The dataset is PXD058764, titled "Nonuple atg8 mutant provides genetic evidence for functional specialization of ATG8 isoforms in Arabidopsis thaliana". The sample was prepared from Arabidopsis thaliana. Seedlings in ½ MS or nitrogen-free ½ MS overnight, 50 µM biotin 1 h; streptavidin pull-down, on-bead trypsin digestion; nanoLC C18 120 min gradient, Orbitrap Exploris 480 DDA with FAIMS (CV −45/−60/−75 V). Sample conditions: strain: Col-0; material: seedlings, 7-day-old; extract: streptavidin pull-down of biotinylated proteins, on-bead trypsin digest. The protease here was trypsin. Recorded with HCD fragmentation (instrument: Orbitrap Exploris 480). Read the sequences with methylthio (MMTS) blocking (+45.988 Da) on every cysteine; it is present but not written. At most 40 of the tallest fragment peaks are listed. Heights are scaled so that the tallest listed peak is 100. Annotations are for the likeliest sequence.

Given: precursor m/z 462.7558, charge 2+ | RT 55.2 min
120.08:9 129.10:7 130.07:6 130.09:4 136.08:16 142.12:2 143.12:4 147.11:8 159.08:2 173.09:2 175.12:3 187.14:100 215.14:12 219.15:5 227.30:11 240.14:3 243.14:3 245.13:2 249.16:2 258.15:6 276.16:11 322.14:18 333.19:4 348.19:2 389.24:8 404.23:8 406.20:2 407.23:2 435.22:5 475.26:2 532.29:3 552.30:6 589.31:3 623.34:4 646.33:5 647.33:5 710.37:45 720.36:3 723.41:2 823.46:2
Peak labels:
- y(1)-H2O, 129.10
- y(1)-NH3, 130.09
- immonium Y, 136.08
- y(1), 147.11
- internal SA, 159.08
- a(2), 187.14
- b(2), 215.14
- internal LE, 243.14
- y(2)-H2O, 258.15
- y(2), 276.16
- internal SAY, 322.14
- internal AYL, 348.19
- y(3), 389.24
- internal YLE, 406.20
- internal LSAY, 435.22
- y(4), 552.30
- y(5), 623.34
- y(6), 710.37
- y(7), 823.46
Best match: TLSAYLEK
Match probability: 99%
Could also be: nothing close
Formula: C42H69N9O14
Monoisotopic mass: 923.4964 Da
Precursor error: +0.7 ppm
Bonds covered: 7 of 7
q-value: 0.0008
Protein match: 6-phosphogluconate dehydrogenase, decarboxylating 2 (PGD2, Q9FWA3)
Neutral mass: 923.497 Da
Order taken from the database: none